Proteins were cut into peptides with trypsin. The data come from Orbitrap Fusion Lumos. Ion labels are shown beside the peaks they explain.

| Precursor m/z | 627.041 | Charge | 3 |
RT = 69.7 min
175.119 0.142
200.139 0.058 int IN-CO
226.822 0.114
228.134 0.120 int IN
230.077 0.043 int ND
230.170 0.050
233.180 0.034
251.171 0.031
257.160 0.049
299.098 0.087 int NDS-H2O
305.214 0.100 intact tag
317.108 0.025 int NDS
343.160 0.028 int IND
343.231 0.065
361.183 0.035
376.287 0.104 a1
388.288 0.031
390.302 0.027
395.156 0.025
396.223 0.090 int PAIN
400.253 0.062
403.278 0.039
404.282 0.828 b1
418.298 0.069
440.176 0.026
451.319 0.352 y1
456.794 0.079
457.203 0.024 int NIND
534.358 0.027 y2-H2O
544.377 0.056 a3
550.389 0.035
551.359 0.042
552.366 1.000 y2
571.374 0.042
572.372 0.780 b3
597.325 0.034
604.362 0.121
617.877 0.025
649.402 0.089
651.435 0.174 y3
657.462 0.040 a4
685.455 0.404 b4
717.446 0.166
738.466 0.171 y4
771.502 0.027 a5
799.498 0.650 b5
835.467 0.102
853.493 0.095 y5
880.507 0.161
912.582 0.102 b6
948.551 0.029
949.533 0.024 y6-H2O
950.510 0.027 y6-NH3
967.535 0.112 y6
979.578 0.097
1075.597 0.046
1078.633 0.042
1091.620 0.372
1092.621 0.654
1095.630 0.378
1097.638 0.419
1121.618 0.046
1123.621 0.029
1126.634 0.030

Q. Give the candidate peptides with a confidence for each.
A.
1. [+304.2071]-VPAININDSVTK[+304.2071] | 99%
Likely interfering peptide: [+304.2071]-LGEIYVVR, 2+, precursor 626.88. Ions: 175.119 = y1; 604.362 = b3; 649.402 = y5; 717.446 = b4; 835.467 = y7; 880.507 = b5; 979.578 = b6